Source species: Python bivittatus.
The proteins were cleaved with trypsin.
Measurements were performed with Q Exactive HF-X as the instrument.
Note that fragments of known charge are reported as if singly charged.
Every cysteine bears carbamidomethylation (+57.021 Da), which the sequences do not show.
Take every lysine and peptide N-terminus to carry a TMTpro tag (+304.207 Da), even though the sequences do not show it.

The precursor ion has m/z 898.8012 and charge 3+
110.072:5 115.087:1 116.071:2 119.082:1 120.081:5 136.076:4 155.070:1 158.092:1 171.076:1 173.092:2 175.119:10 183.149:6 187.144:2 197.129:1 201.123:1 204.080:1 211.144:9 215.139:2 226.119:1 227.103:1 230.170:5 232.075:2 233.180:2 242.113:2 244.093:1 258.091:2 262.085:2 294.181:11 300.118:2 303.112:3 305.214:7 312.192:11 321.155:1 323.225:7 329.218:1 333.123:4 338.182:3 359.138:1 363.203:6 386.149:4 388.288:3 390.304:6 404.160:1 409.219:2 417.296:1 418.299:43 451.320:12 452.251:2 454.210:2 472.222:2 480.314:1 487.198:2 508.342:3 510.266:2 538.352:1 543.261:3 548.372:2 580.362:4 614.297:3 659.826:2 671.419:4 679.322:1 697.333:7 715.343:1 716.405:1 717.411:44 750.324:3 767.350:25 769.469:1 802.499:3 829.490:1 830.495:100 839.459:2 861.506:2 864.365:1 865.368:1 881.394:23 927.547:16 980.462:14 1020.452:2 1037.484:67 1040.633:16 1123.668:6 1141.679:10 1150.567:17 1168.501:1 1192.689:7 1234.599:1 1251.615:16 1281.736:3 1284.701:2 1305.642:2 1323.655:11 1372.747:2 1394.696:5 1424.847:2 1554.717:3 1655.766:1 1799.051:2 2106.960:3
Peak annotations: [(830.495, "b5"), (1037.484, "y9"), (717.411, "b4"), (418.299, "b1"), (767.350, "y6"), (881.394, "y7"), (1150.567, "y10"), (1040.633, "b7"), (1251.615, "y11"), (927.547, "b6"), (980.462, "y8"), (294.181, "PLT-H2O internal"), (312.192, "PLT internal"), (175.119, "y1"), (1141.679, "b8"), (211.144, "IP internal"), (305.214, "whole tag"), (390.304, "a1"), (183.149, "IP-CO internal"), (1123.668, "b8-H2O"), (136.076, "Y immonium"), (333.123, "TCA internal"), (750.324, "y6-NH3"), (338.182, "y2"), (802.499, "a5"), (303.112, "CAA internal"), (614.297, "PLTCAA internal"), (543.261, "PLTCA internal"), (472.222, "PLTC internal"), (232.075, "CA internal"), (262.085, "TC internal"), (409.219, "y3"), (1020.452, "y9-NH3"), (173.092, "AT internal"), (215.139, "LT internal"), (1372.747, "b10"), (258.091, "PC internal"), (510.266, "y4"), (187.144, "LT-CO internal"), (300.118, "PSD internal"), (321.155, "y2-NH3"), (359.138, "PCT internal"), (404.160, "TCAA internal"), (158.092, "y1-NH3"), (204.080, "CA-CO internal"), (865.368, "y7-NH3+i"), (1234.599, "y11-NH3"), (197.129, "LT-H2O internal"), (864.365, "y7-NH3")]
Peptide candidates: {"IPSDIPLTCAATLGVNPCTAYR": 0.99}
Elemental formula: C111[13C]7H193N29[15N]2O36S2 | Bonds covered: 17 of 21 | Source protein: Enoyl-[acyl-carrier-protein] reductase, mitochondrial (MECR, A0A9F2NIH0) | Taxon: Python bivittatus | Precursor neutral mass: 2693.382 Da | Order not fixed by the main ion series: P2-D4, C9-A10, P17-C18